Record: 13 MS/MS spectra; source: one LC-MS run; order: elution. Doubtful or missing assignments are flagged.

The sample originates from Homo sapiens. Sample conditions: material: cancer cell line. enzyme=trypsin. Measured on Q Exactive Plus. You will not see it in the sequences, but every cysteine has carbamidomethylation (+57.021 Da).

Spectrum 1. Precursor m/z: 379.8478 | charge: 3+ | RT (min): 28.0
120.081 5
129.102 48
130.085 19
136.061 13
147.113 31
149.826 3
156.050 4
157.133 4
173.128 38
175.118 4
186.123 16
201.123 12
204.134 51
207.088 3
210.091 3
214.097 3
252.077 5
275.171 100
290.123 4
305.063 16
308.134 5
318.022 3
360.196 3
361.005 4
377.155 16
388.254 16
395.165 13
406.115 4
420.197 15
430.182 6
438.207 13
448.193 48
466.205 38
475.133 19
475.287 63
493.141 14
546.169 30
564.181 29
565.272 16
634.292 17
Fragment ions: 147.113 y1 +K | 204.134 y2 +G | 275.171 y3 +A | 388.254 y4 +I | 475.287 y5 +S | 305.063 b2 +S[Phospho]H | 406.115 b3 +T | 493.141 b4 +S | 564.181 b5 +A | 129.102 y1-H2O | 130.085 y1-NH3 | 186.123 y2-H2O | 207.088 b2-H3PO4 | 308.134 b3-H3PO4 | 395.165 b4-H3PO4 | 475.133 b4-H2O | 466.205 b5-H3PO4 | 546.169 b5-H2O | 565.272 b6-H3PO4 | 173.128 internal SI-CO | 201.123 internal SI
Candidates, best first:
* S[Phospho]HTSAVSIAGK (0.98)
Matched intensity: 77%
Cleavages seen: 9 of 10
Protein match: Echinoderm microtubule-associated protein-like 4 (EML4, Q9HC35)
Protein's organism: Homo sapiens
Neutral mass: 1136.522 Da
Stretches of unproven order: S1-H2

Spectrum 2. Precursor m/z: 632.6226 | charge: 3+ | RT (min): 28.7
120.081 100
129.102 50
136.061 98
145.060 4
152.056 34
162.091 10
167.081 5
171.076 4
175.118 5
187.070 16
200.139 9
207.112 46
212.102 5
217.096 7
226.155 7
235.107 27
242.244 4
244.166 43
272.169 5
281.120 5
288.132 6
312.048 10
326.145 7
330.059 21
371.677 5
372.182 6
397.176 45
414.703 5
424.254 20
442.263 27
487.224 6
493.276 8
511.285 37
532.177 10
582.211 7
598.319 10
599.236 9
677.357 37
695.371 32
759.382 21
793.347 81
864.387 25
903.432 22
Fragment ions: 244.166 y2 +PK | 442.263 y4 +PT | 793.347 y7 +PSS[Phospho] | 397.176 y7^2+ | 864.387 y8 +A | 235.107 b2 +FS | 759.382 b7 | 903.432 b9 +SG | 129.102 y1-H2O | 226.155 y2-H2O | 424.254 y4-H2O | 511.285 y5-H3PO4 | 598.319 y6-H3PO4 | 695.371 y7-H3PO4 | 217.096 b2-H2O | 288.132 b3-H2O | 371.677 b7-NH3^2+ | 414.703 b8-H2O^2+ | 207.112 a2 | 145.060 internal SG | 187.070 internal GE | 200.139 internal AK | 212.102 internal PN | 326.145 internal PNN | 120.081 immonium F
Candidates, best first:
* FSAKPNNSGEAPSS[Phospho]PTPK (0.85)
* FSAKPNNSGEAPSSPT[Phospho]PK (0.05)
The site of the modification is ambiguous.
Matched intensity: 70%
Cleavages seen: 7 of 17
Protein match: DNA ligase 3 (LIG3, P49916)
Protein's organism: Homo sapiens
Neutral mass: 1894.846 Da
Stretches of unproven order: F1-S2, A3-N7, S8-G9, P12-S14, P15-T16, P17-K18

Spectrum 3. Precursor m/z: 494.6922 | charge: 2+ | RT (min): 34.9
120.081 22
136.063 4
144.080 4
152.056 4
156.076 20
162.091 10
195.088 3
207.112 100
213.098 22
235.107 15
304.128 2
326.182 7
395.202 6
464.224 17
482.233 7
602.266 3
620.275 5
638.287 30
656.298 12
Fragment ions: 156.076 y1 +H | 213.098 y2 +G | 326.182 y3 +I | 235.107 b2 +SF | 195.088 y2-H2O | 395.202 y4-H3PO4 | 482.233 y5-H3PO4 | 656.298 y7-H3PO4 | 304.128 b3-H2O | 207.112 a2 | 120.081 immonium F
Candidates, best first:
* SFSSSS[Phospho]IGH (0.75)
* SFSSS[Phospho]SIGH (0.15)
* SFS[Phospho]SSSIGH (0.05)
The site of the modification is ambiguous.
Protein match: Desmoplakin (DSP, P15924)
Protein's organism: Homo sapiens
Neutral mass: 987.370 Da

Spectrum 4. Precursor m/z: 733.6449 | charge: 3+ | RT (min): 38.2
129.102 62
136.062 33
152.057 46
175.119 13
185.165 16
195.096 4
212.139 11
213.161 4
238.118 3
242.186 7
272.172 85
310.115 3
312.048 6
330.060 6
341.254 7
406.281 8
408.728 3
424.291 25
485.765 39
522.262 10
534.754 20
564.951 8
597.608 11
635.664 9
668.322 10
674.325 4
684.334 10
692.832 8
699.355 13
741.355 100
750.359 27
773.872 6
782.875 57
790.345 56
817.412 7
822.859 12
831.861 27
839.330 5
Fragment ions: 175.119 y1 +R | 272.172 y2 +P | 534.754 y9^2+ | 839.330 y14^2+ | 213.161 b2 +VL | 341.254 b3 +K | 522.262 b4 +T[Phospho] | 408.728 y7-H3PO4^2+ | 485.765 y9-H3PO4^2+ | 424.291 b4-H3PO4 | 750.359 b14-H3PO4^2+ | 790.345 b14-H2O^2+ | 185.165 a2
Candidates, best first:
* VLKT[Phospho]PGCQS[Phospho]PGVGRYS[Phospho]PR (0.90)
Matched intensity: 40%
Cleavages seen: 6 of 17
Protein match: Axin-2 (AXIN2, Q9Y2T1)
Protein's organism: Homo sapiens
Neutral mass: 2197.913 Da
Stretches of unproven order: V1-L2, P5-S9, P10-S16

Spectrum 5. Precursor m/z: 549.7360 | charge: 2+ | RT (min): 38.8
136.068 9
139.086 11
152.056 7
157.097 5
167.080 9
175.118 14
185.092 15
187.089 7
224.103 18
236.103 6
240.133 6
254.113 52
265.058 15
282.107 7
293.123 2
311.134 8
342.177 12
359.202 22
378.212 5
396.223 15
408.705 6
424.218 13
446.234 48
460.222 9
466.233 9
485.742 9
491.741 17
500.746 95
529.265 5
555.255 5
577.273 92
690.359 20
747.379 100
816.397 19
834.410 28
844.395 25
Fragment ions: 175.118 y1 +R | 359.202 y3 +PS | 446.234 y4 +S | 577.273 y5 +M | 690.359 y6 +L | 747.379 y7 +G | 834.410 y8 +S | 466.233 y9^2+ +P | 265.058 b2 +S[Phospho]P | 342.177 y3-NH3 | 816.397 y8-H2O | 408.705 y8-H2O^2+ | 167.080 b2-H3PO4 | 254.113 b3-H3PO4 | 311.134 b4-H3PO4 | 424.218 b5-H3PO4 | 555.255 b6-H3PO4 | 500.746 prec-H3PO4^2+ | 157.097 internal PS-CO | 185.092 internal PS
Candidates, best first:
* S[Phospho]PSGLMSPSR (0.95)
Matched intensity: 79%
Cleavages seen: 8 of 9
Protein match: Calmodulin-regulated spectrin-associated protein 3 (CAMSAP3, Q9P1Y5)
Protein's organism: Homo sapiens
Neutral mass: 1097.457 Da
Stretches of unproven order: P8-S9

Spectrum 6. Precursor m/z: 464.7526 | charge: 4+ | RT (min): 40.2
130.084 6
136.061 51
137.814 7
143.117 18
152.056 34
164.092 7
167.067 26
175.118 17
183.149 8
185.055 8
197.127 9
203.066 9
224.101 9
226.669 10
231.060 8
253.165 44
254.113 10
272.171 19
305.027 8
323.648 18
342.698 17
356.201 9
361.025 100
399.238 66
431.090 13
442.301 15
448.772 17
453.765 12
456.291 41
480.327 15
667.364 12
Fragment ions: 175.118 y1 +R | 272.171 y2 +P | 342.698 y6^2+ | 399.238 y7^2+ +L | 448.772 y8^2+ +V | 480.327 b4 | 667.364 y6-NH3 | 253.165 b2-NH3 | 356.201 internal AQR
Candidates, best first:
* LRPITDS[Phospho]PVLGAQRPR (0.80)
* LRPIT[Phospho]DSPVLGAQRPR (0.10)
The site of the modification is ambiguous.
Protein match: Methionine adenosyltransferase 2 subunit beta (MAT2B, Q9NZL9)
Protein's organism: Homo sapiens
Neutral mass: 1854.981 Da

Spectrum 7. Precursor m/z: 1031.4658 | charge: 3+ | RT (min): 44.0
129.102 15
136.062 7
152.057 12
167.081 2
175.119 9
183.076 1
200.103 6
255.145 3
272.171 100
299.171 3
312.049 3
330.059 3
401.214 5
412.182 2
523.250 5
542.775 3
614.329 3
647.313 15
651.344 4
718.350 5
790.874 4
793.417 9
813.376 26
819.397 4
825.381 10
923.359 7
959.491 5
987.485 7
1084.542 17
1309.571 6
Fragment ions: 175.119 y1 +R | 272.171 y2 +P | 647.313 y5 +PYD | 718.350 y6 +A | 819.397 y7 +T | 987.485 y9 +PA | 1084.542 y10 +P | 542.775 y10^2+ | 793.417 b9 | 255.145 y2-NH3 | 790.874 y16-H3PO4^2+ | 959.491 b11-H3PO4 | 1309.571 b14-NH3 | 523.250 internal PGPAEA
Candidates, best first:
* AAKPGPAEAPS[Phospho]PTASPSGDAS[Phospho]PPATAPYDPR at M+1 (0.40)
* AAKPGPAEAPSPTAS[Phospho]PSGDAS[Phospho]PPATAPYDPR at M+1 (0.25)
* AAKPGPAEAPS[Phospho]PTAS[Phospho]PSGDASPPATAPYDPR at M+1 (0.05)
* AAKPGPAEAPS[Phospho]PTASPS[Phospho]GDASPPATAPYDPR at M+1 (0.05)
* other (0.25)
The site of the modification is ambiguous.
Neutral mass: 3091.376 Da (M+1 peak)

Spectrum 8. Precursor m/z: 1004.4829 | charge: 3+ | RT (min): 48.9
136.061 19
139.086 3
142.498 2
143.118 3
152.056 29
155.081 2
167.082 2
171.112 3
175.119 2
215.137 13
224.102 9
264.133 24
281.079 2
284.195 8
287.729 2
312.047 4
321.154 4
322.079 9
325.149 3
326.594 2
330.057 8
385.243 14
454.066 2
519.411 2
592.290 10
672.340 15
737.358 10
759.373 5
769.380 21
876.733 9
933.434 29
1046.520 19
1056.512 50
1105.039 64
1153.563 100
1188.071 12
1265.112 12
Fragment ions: 175.119 y1 +R | 672.340 y6 | 759.373 y7 +S | 933.434 y9 +SS | 1046.520 y10 +I | 592.290 y11^2+ +H | 1056.512 y19^2+ | 1105.039 y20^2+ +P | 1153.563 y21^2+ +P | 171.112 b2 +GL | 284.195 b3 +I | 385.243 b4 +T | 1188.071 y22-H3PO4^2+ | 1265.112 y24-H3PO4^2+ | 143.118 a2 | 155.081 internal PG | 215.137 internal IT | 322.079 internal PGS[Phospho]
Candidates, best first:
* GLITPGS[Phospho]PPPAQQNQYVHISSSPQNTGR (0.90)
Matched intensity: 70%
Cleavages seen: 12 of 27
Protein match: Ataxin-1 (ATXN1, P54253)
Protein's organism: Homo sapiens
Neutral mass: 3010.427 Da
Stretches of unproven order: G1-L2, P5-S7, P10-V17, P23-G27

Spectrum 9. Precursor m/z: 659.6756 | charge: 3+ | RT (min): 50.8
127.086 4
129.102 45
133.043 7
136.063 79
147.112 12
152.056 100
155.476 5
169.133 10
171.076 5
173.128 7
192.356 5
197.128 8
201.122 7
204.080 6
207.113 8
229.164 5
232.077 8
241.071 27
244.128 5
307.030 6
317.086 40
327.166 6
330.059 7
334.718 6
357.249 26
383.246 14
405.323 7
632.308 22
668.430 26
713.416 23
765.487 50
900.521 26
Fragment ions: 147.112 y1 +K | 357.249 y3 +PI | 668.430 y6 +PLT | 334.718 y6^2+ | 765.487 y7 +P | 383.246 y7^2+ | 129.102 y1-H2O | 133.043 immonium C(cam)
Candidates, best first:
* KLT[Phospho]VN[Deamidated]GVCASTPPLTPIK (0.60)
* other (0.40)
Neutral mass: 1976.005 Da

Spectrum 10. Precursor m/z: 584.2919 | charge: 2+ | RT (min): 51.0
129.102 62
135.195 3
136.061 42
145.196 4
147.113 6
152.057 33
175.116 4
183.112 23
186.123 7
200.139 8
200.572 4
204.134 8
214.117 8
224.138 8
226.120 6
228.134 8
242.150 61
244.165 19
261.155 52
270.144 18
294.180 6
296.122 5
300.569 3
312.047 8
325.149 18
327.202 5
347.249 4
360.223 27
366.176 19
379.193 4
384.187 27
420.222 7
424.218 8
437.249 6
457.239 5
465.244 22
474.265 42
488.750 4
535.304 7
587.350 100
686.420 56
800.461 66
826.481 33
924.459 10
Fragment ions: 147.113 y1 +K | 204.134 y2 +G | 261.155 y3 +G | 360.223 y4 +V | 474.265 y5 +N | 587.350 y6 +L | 294.180 y6^2+ | 686.420 y7 +V | 800.461 y8 +N | 129.102 y1-H2O | 186.123 y2-H2O | 457.239 y5-NH3 | 270.144 b3-H3PO4 | 384.187 b4-H3PO4 | 535.304 prec-H3PO4^2+ | 200.139 internal LN-CO | 214.117 internal NV | 228.134 internal LN | 327.202 internal LNV
Candidates, best first:
* SS[Phospho]LNVLNVGGK (0.65)
* S[Phospho]SLNVLNVGGK (0.35)
The site of the modification is ambiguous.
Neutral mass: 1166.569 Da

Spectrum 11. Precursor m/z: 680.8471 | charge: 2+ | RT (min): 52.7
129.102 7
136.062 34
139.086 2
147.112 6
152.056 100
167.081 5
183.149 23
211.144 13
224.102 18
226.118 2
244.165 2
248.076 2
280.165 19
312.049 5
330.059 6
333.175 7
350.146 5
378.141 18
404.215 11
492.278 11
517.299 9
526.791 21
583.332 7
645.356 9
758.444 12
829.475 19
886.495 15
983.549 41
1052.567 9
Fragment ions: 147.112 y1 +K | 333.175 y3 +GE | 404.215 y4 +A | 517.299 y5 +L | 645.356 y6 +Q | 758.444 y7 +L | 829.475 y8 +A | 886.495 y9 +G | 983.549 y10 +P | 492.278 y10^2+ | 211.144 b2 +PL | 378.141 b3 +S[Phospho] | 129.102 y1-H2O | 1052.567 y11-H3PO4 | 526.791 y11-H3PO4^2+ | 583.332 y12-H3PO4^2+ | 280.165 b3-H3PO4 | 183.149 a2 | 350.146 a3 | 226.118 internal PGA
Candidates, best first:
* PLS[Phospho]PGALQLAGEK (0.99)
Matched intensity: 60%
Cleavages seen: 10 of 12
Protein match: Histone-lysine N-methyltransferase, H3 lysine-79 specific (DOT1L, Q8TEK3)
Protein's organism: Homo sapiens
Neutral mass: 1359.680 Da
Stretches of unproven order: P1-L2, G11-E12

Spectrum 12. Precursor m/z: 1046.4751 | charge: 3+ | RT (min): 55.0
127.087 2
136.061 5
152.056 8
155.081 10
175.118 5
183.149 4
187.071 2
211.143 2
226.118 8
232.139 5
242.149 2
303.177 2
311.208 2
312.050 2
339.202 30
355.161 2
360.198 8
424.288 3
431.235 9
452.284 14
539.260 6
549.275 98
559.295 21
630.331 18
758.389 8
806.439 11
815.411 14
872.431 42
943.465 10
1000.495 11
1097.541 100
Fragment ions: 175.118 y1 +R | 303.177 y2 +Q | 431.235 y3 +Q | 187.071 b2 +EG
Candidates, best first:
* EGYAKDMVTDFDEKHDEY[Phospho]LILLQQR at M+1 (0.25)
* EGY[Phospho]AKDMVTDFDEKHDEYLILLQQR at M+1 (0.10)
* EGYAKDMVT[Phospho]DFDEKHDEYLILLQQR at M+1 (0.05)
* EGYAKDMVT[Phospho]DFDEKHDEYLILLQ[Deamidated]QR (0.05)
* other (0.55)
Neutral mass: 3136.403 Da (M+1 peak)

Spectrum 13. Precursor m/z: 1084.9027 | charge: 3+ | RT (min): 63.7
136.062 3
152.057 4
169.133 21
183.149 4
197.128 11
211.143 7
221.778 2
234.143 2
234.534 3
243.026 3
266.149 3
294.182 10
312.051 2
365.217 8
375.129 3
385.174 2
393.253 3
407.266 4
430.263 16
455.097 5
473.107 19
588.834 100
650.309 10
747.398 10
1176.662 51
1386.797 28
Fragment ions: 234.143 y2 +SK | 430.263 y4 +PV | 1176.662 y12 | 588.834 y12^2+ | 1386.797 y14 +PL | 385.174 b4 | 650.309 b7 +PPA | 169.133 internal PV-CO | 183.149 internal PL-CO | 197.128 internal PV | 211.143 internal PL | 266.149 internal PPA | 294.182 internal PVP | 365.217 internal PAPV | 407.266 internal PVPL
Candidates, best first:
* PADTPPAPS[Phospho]PPPTPAPVPVPLPPSTPAPVPVSK (0.45)
* PADTPPAPSPPPT[Phospho]PAPVPVPLPPSTPAPVPVSK (0.15)
* other (0.40)
The site of the modification is ambiguous.
Neutral mass: 3251.686 Da